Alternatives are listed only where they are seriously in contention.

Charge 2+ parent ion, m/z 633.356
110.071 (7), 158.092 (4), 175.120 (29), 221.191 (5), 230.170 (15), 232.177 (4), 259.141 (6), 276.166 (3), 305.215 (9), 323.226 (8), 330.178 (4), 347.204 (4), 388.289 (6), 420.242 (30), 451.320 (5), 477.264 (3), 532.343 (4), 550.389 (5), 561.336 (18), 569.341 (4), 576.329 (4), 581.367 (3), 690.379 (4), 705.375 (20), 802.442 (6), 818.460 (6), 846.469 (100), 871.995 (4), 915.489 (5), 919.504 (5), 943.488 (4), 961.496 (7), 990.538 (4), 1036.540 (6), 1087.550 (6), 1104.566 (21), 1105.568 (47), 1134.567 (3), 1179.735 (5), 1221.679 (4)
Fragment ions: y1 +R = 175.120, y2 +T = 276.166, y3 +A = 347.204, y5 +LT = 561.336, y6 +E = 690.379, y8 +GV = 846.469, b1 +(tmtpro)-N(deam) = 420.242, b2 +G = 477.264, b3 +V = 576.329, b4 +E = 705.375, b5 +L = 818.460, b6 +T = 919.504, b7 +A = 990.538, y1-NH3 = 158.092, y2-NH3 = 259.141, y3-NH3 = 330.178, intact tag = 305.215
Suggested sequence: (tmtpro)-N(deam)GVELTATR
Assignment confidence: secure
Modifications: a TMTpro tag on the N-terminus and deamidation on N1 | Share of listed intensity explained: 58% | Bond coverage: 8 of 8 | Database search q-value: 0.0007 | Protein's organism: Mus musculus | Neutral mass: 1264.697 Da | Residues whose order the peaks leave open: none

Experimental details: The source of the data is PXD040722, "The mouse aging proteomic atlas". The sample comes from Mus musculus. Protease for the digest: trypsin. MS instrument: Orbitrap Fusion Lumos.